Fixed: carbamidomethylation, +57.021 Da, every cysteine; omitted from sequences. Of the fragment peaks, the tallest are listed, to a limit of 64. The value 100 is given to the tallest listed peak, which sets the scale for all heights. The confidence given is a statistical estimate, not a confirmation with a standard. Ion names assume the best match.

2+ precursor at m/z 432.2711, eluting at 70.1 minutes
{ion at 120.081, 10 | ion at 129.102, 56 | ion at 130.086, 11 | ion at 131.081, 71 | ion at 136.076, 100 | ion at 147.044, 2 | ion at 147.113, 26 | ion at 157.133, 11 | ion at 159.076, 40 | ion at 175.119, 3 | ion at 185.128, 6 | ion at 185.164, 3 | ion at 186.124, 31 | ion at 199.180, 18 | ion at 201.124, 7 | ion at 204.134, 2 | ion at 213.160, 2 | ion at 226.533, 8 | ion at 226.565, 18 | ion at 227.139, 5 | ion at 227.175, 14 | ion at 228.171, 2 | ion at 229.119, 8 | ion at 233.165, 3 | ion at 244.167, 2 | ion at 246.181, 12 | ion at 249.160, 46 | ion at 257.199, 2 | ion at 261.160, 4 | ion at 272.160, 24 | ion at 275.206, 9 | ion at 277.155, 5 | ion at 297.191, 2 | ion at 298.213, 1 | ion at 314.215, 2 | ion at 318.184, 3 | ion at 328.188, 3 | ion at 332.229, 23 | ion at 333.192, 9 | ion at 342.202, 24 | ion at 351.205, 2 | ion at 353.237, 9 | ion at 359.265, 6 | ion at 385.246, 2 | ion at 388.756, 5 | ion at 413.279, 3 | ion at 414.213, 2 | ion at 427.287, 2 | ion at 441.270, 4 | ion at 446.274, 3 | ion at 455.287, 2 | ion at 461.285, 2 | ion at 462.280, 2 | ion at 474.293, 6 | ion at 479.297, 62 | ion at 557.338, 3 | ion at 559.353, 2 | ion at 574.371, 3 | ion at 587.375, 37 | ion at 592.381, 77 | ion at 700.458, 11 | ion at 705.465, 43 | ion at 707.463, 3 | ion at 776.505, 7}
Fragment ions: y1 +K 147.113; y2 +K 275.206; y3 +G 332.229; y4 +F 479.297; y5 +L 592.381; y6 +I 705.465; y6^2+ 353.237; y7 +A 776.505; y7^2+ 388.756; b2 +SA 159.076; b3 +I 272.160; b4 +L 385.246; y1-H2O 129.102; y1-NH3 130.086; y2-H2O 257.199; y4-H2O 461.285; a2 131.081; a3 244.167; int. AI-CO 157.133; int. AI 185.128; int. GK 186.124; int. IL-CO 199.180; int. IL 227.175; int. LF-CO 233.165; int. LF 261.160; int. AIL 298.213; int. LFG 318.184; int. FGK 333.192; int. LFGK 446.274; imm. F 120.081
Interpretation: SAILFGKK - 0.99
Molecular formula: C41H70N10O10; Monoisotopic mass: 862.5276 Da; Mass error: +0.0 ppm; Bonds covered: 7 of 7; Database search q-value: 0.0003; Source protein: Phosphotransacetylase (Ferpe_2063, H9UF16); Residues: 42-49; Taxon: Fervidobacterium pennivorans; Neutral mass: 862.528 Da; Cleavage: one end was not made by the enzyme

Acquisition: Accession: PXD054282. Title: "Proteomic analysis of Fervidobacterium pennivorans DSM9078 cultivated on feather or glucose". The sample was taken from Fervidobacterium pennivorans DSM 9078. Conditions of this sample: strain: DSM 9078; genome: CP003260. The peptides come from proteins digested with trypsin. The measurements were made on Orbitrap Exploris 480.